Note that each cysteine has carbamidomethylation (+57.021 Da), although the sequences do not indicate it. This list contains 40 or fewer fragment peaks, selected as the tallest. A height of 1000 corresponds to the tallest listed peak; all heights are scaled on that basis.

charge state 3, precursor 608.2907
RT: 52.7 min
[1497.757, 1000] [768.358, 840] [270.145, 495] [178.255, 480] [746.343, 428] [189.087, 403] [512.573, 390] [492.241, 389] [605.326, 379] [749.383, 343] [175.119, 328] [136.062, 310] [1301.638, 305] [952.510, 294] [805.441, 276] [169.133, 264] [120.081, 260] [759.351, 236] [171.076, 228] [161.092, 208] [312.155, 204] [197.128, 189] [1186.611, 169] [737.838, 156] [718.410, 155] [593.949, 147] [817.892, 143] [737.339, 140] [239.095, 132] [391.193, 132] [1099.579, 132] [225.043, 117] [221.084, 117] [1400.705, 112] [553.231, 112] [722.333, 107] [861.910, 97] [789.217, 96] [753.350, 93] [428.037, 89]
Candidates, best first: no reliable match
Observed mass: 1821.850 Da

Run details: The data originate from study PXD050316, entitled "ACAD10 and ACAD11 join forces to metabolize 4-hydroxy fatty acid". The biological source of the sample is Homo sapiens. The study examines how ACAD10 and ACAD11 metabolize 4-hydroxy fatty acids and how ACAD10 is internally cleaved during maturation. This dataset contains proteomic analysis of HA-tagged ACAD10 pulled down from HepG2 cells, used to map the internal cleavage site of ACAD10 by searching with trypsin or GluC (semi-specific) digestion settings. Experimental condition: material: cell lysate affinity pull-down; extract: anti-HA pull-down. Proteolysis: trypsin. Acquired on Orbitrap Fusion Lumos with HCD.